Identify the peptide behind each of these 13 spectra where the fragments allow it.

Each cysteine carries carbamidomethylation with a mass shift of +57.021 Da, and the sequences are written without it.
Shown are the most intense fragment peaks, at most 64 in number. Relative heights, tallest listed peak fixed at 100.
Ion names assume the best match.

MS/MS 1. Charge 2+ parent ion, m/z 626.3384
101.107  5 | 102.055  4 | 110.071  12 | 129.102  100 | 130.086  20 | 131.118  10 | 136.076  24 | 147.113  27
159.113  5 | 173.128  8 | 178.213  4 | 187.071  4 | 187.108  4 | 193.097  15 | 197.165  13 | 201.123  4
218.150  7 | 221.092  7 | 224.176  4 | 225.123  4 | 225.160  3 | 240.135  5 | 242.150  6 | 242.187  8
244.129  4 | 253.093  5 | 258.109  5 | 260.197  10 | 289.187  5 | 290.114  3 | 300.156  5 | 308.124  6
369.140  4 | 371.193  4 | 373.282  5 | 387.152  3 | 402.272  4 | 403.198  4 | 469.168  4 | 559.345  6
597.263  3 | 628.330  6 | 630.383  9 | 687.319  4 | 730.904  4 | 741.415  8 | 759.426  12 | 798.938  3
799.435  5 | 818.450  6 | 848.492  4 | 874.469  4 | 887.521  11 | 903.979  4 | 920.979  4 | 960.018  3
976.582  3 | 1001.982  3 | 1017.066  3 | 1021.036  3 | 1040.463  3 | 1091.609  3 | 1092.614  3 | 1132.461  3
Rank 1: none found

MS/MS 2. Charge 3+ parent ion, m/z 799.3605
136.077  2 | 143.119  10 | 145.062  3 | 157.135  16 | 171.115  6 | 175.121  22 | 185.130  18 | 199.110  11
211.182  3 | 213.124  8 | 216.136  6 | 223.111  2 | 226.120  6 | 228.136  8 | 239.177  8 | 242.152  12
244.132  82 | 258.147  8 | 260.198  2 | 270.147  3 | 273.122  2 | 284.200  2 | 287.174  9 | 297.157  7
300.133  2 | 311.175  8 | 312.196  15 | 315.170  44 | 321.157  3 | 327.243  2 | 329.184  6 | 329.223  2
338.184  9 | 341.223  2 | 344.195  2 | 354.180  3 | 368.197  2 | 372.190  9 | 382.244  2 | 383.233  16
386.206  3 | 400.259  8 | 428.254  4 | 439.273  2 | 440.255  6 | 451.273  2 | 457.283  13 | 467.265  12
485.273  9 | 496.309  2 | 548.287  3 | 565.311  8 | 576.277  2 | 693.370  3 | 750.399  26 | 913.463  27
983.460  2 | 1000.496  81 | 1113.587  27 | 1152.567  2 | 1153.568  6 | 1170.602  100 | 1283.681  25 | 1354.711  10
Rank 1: unassigned

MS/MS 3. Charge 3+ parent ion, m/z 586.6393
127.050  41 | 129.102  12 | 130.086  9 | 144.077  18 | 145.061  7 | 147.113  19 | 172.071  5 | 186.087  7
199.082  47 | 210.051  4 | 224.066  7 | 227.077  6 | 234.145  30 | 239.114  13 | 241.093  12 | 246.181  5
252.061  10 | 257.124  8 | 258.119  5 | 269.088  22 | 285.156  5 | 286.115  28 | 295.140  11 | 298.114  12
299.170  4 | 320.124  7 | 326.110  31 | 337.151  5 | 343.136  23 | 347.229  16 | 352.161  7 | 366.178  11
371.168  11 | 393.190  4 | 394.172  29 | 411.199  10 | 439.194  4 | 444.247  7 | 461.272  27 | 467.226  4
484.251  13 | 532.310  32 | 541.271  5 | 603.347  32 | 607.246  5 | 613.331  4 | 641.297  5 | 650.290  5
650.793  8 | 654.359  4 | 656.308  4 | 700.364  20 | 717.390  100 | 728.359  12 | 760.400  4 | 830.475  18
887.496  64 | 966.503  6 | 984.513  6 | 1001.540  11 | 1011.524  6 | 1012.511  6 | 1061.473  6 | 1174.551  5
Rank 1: unassigned

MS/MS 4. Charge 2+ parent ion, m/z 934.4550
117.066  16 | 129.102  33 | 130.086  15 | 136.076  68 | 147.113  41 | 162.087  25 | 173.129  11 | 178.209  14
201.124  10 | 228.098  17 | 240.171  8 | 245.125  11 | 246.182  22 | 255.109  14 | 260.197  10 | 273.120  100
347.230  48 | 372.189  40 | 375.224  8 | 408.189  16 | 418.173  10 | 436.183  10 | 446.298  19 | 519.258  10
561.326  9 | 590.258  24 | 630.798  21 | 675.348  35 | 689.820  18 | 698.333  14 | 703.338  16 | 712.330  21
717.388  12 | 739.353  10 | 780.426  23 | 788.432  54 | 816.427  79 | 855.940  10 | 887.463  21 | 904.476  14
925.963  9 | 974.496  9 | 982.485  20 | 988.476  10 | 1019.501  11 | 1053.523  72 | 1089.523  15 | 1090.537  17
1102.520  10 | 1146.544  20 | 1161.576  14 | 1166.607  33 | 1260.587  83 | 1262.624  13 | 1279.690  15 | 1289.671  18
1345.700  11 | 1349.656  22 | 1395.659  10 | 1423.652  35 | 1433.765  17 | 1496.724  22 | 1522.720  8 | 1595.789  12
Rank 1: no confident match

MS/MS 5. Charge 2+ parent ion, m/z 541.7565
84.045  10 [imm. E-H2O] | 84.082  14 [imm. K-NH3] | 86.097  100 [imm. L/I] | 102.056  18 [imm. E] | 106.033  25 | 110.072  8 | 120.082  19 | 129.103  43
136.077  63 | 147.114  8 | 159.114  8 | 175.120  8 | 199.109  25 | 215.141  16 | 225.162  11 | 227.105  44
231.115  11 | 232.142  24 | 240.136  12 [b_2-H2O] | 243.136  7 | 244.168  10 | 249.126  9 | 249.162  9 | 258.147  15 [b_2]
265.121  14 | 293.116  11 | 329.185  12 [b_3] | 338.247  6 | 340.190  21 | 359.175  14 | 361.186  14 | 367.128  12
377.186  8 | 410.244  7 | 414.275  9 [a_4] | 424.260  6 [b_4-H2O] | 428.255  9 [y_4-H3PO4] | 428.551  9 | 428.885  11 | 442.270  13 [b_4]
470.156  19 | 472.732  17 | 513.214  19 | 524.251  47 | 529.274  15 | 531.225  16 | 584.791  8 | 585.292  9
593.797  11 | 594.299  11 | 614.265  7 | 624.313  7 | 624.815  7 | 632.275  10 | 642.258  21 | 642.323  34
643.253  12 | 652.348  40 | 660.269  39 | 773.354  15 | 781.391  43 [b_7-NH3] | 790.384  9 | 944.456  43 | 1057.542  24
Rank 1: KEALDQIVS(ph)
P(correct): 0.99
Formula: C43H76N11O19P; Calculated mass: 1081.5057 Da

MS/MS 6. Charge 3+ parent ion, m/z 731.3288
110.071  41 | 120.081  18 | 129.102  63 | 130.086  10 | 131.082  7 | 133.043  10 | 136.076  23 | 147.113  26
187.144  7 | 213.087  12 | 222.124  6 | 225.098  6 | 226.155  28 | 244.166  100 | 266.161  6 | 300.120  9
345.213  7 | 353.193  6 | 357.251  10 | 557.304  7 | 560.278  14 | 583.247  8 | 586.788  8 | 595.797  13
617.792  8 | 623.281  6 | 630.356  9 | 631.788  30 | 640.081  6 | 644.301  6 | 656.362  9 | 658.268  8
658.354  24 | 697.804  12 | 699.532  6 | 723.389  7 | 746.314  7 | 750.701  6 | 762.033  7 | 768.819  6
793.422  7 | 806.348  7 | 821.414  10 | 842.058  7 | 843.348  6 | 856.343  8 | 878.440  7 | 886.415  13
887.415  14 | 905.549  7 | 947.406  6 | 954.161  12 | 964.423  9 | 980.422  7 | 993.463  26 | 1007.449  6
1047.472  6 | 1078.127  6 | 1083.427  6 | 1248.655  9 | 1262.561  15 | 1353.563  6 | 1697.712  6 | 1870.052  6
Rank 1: no reliable match

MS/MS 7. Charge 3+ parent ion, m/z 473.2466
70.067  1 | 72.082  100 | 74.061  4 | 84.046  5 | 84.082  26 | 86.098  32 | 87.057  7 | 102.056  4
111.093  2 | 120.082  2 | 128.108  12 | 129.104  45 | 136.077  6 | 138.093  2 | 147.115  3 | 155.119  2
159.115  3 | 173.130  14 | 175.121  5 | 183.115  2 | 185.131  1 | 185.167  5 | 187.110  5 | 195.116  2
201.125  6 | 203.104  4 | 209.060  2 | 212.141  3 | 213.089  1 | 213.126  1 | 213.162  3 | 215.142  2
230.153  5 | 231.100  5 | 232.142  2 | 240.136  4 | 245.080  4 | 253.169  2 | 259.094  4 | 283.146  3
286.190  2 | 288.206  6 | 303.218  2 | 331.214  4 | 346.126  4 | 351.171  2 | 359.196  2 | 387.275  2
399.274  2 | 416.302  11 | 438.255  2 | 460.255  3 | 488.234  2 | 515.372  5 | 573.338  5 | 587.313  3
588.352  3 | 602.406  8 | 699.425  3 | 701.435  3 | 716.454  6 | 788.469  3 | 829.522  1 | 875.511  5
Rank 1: unidentified

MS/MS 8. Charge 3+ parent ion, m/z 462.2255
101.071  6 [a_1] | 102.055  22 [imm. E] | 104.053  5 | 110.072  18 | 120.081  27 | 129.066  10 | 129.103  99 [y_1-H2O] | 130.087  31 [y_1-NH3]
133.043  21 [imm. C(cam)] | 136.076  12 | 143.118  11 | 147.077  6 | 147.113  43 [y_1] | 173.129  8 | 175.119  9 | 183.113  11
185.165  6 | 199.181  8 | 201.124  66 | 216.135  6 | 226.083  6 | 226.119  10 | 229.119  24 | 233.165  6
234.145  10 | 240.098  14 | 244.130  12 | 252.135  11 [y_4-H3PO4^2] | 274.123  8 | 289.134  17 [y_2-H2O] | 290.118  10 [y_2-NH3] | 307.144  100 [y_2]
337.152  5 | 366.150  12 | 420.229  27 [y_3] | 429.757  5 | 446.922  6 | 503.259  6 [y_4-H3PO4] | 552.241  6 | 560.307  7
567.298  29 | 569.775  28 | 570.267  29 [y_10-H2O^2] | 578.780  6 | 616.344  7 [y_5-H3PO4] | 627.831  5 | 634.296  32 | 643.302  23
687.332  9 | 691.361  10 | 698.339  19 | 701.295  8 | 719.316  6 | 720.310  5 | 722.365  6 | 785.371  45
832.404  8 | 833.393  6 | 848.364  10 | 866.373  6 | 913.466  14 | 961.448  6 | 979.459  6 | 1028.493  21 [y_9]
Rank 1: QVEVASGLT(ph)LCK
P(correct): 0.75
Runners-up: QVEVAS(ph)GLTLCK, probability 0.20
These differ only in where the modification sits.

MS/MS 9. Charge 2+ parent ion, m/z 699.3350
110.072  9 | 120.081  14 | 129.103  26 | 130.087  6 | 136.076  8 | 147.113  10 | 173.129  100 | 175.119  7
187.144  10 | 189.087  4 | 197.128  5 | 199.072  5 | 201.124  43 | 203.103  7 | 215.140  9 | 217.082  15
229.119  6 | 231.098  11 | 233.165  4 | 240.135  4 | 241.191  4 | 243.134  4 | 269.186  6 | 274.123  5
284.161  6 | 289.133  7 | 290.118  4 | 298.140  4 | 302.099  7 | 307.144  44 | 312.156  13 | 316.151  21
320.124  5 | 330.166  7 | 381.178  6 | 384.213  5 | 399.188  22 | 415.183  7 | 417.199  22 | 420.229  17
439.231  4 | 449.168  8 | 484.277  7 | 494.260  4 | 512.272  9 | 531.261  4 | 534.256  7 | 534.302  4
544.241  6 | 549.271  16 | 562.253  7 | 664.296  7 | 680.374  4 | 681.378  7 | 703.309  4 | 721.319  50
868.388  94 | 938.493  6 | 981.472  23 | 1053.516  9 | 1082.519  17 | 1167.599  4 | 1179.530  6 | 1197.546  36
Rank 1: unknown

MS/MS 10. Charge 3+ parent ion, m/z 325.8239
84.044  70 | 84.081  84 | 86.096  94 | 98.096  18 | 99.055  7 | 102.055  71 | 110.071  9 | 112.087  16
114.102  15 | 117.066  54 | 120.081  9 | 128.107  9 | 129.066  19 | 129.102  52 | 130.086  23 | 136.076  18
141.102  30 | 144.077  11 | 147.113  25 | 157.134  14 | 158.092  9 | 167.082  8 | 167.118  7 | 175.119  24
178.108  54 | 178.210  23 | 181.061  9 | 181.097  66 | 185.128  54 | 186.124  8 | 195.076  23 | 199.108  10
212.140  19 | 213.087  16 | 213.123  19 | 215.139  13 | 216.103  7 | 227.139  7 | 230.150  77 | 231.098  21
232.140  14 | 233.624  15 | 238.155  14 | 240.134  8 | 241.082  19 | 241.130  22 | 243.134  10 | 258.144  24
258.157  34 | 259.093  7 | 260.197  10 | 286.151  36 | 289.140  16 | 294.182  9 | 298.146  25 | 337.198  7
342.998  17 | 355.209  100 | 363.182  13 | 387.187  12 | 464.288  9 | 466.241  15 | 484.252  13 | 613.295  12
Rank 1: none found

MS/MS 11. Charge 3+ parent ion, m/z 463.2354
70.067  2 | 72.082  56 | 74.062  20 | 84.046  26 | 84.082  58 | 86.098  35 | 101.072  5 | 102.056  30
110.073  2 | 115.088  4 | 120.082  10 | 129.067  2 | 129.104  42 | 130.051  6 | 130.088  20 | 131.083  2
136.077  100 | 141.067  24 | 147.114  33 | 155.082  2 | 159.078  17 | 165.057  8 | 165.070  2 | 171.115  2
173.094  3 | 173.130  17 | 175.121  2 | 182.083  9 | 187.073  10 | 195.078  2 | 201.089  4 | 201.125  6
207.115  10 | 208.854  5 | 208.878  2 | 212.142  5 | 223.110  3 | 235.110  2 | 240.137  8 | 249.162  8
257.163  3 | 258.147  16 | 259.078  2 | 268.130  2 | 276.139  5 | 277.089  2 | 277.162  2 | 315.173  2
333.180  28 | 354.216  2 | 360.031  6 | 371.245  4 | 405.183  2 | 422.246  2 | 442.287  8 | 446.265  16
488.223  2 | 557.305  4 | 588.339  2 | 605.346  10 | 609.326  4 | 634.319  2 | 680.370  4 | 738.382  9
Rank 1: no reliable match

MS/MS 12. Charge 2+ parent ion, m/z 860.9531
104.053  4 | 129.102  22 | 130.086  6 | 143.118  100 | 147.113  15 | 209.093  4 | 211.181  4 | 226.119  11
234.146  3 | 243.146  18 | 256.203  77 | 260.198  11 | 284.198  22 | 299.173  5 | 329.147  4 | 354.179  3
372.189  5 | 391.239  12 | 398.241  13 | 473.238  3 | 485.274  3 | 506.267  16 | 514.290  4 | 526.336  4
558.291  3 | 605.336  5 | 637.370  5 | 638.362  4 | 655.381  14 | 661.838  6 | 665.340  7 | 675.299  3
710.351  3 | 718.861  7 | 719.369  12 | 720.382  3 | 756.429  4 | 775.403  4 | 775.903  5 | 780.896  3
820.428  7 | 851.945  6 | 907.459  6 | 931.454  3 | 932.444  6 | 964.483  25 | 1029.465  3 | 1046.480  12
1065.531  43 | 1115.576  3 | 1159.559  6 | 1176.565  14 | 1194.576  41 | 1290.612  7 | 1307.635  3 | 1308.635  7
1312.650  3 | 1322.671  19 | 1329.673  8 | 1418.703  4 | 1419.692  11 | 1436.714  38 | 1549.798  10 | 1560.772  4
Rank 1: not identified

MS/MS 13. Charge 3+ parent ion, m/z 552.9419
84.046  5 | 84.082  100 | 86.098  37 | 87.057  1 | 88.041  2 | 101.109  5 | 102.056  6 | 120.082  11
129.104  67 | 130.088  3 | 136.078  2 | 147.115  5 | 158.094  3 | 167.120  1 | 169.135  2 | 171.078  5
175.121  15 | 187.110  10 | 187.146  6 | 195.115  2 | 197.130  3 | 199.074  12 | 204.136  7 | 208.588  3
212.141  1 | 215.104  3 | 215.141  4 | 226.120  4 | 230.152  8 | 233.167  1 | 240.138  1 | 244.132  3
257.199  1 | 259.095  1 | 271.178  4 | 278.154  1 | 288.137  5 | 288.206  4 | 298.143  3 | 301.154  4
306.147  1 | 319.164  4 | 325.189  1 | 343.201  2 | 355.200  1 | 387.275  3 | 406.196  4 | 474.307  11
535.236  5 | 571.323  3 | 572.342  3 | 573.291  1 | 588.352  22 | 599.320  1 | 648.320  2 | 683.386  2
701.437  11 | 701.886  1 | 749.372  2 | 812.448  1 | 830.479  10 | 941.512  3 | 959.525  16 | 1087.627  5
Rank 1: unknown

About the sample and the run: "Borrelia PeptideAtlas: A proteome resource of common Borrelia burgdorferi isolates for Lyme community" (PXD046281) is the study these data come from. Taxon: Borreliella burgdorferi.